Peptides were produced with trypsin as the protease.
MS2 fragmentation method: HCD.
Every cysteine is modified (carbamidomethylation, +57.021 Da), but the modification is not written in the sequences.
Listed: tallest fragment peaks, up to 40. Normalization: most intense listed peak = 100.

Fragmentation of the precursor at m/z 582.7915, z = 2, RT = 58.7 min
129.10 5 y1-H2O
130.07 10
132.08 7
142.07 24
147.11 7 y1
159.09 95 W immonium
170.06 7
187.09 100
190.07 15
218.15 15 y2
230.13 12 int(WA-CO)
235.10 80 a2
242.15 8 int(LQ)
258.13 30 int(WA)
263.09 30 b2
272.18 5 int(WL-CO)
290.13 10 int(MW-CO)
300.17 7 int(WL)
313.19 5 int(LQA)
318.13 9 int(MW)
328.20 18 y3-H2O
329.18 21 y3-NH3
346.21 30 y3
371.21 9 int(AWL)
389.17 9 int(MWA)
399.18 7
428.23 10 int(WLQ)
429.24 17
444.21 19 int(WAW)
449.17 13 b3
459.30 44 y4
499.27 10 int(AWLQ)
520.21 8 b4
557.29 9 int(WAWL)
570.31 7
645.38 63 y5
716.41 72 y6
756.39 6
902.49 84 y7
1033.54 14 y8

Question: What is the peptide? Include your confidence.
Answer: MMWAWLQAK
Confidence: 99%